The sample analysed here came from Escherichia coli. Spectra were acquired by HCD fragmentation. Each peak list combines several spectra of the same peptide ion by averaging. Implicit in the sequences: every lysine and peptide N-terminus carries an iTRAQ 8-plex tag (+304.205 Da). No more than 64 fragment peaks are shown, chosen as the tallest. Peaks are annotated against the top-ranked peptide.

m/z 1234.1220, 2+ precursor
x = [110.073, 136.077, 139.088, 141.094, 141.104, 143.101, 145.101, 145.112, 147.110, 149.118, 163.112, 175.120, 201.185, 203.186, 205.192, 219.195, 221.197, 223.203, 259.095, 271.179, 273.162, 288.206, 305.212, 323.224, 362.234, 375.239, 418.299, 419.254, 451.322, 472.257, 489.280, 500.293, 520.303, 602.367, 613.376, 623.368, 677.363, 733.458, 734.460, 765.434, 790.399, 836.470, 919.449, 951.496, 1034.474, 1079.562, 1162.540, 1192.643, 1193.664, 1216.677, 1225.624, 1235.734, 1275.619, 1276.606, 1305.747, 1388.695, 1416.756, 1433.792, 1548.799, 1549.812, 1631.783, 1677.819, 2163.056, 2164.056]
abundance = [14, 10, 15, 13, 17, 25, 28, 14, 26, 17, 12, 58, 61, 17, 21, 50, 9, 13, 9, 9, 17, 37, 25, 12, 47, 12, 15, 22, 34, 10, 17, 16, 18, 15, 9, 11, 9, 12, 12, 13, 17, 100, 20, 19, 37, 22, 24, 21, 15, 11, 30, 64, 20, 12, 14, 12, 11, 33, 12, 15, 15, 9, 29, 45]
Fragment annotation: 136.08 -> imm. Y | 175.12 -> y1 | 271.18 -> y2-NH3 | 288.21 -> y2 | 305.21 -> intact tag | 362.23 -> b1 | 375.24 -> y3 | 419.25 -> b2 | 472.26 -> y4-NH3 | 489.28 -> y4 | 520.30 -> a3 | 602.37 -> y5 | 765.43 -> y6 | 790.40 -> b5 | 836.47 -> y7 | 919.45 -> b6 | 951.50 -> y8 | 1034.47 -> b7 | 1079.56 -> y9 | 1162.54 -> b8 | 1192.64 -> y10 | 1193.66 -> y10 isotope | 1225.62 -> p-NH3++ | 1275.62 -> b9 | 1276.61 -> b9 isotope | 1305.75 -> y11 | 1388.70 -> b10 | 1416.76 -> y12-NH3 | 1433.79 -> y12 | 1548.80 -> y13 | 1549.81 -> y13 isotope | 1631.78 -> b12 | 1677.82 -> y14 | 2163.06 -> b17-NH3 | 2164.06 -> b17-NH3 isotope
Plausible peptides:
* GGEQNEDQLLQDAYLNSLR - 99%
PTMs: only the fixed ones | Intensity explained: 59% | Organism: Escherichia coli | Order taken from the database: E3-N5